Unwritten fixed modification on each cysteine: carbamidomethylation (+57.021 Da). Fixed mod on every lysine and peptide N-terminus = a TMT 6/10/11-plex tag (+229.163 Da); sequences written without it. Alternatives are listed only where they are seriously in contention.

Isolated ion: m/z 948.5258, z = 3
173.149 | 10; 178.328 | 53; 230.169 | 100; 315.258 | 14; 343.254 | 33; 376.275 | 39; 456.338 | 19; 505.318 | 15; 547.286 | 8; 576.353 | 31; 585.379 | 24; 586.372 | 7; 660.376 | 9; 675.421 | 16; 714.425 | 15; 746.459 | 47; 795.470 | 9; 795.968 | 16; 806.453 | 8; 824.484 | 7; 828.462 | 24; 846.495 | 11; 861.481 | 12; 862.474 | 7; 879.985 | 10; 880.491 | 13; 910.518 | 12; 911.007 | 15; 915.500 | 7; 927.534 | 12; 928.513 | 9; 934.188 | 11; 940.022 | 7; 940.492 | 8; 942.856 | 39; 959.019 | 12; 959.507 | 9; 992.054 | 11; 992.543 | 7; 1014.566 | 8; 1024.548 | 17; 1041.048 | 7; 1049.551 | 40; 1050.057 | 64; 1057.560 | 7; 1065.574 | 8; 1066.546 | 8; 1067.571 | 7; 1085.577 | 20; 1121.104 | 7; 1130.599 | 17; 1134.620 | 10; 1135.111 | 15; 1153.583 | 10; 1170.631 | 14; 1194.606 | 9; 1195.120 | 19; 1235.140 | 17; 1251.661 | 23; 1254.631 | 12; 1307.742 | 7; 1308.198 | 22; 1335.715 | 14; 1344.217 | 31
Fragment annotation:
mz,ion
376.28,y1 +K
505.32,y2 +E
576.35,y3 +A
675.42,y4 +V
746.46,y5 +A
861.48,y6 +D
1024.55,y7 +Y
1153.58,y8 +E
1254.63,y9 +T
806.45,y10^2 +K
879.99,y11^2 +F
915.50,y12^2 +A
959.02,y13^2 +S
1065.57,y15^2 +NV
1194.61,y17^2 +EE
343.25,b1 +L
456.34,b2 +L
585.38,b3 +E
714.43,b4 +E
828.46,b5 +N
927.53,b6 +V
1014.57,b7 +S
795.47,b10^2 +AFK
910.52,b12^2 +TE
992.05,b13^2 +Y
1049.55,b14^2 +D
1134.62,b16^2 +AV
1121.10,y16-H2O^2
1041.05,b14-NH3^2
315.26,a1
942.86,precursor-NH3^3
230.17,intact tag
795.97,b10^2 isotope
880.49,y11^2 isotope
1050.06,b14^2 isotope
Sequence: LLEENVSAFKTEYDAVAEK (0.99)
Modified residues: only the fixed ones
Chemical formula: C120[13C]12H210N25[15N]3O40
Calculated monoisotopic mass: 2842.5573 Da
Precursor error: -0.6 ppm
Explained intensity: 64%
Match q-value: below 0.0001
From protein: Structural maintenance of chromosomes protein 4 (SMC4, Q9NTJ3)
Residues whose order the peaks leave open: none

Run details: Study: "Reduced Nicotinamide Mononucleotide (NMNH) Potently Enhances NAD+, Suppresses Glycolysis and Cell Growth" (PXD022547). The sample was taken from Homo sapiens. Recorded for this sample: material: cultured cells. Proteins were cut into peptides with trypsin. Spectra were acquired by HCD fragmentation; the instrument was Orbitrap Fusion Lumos.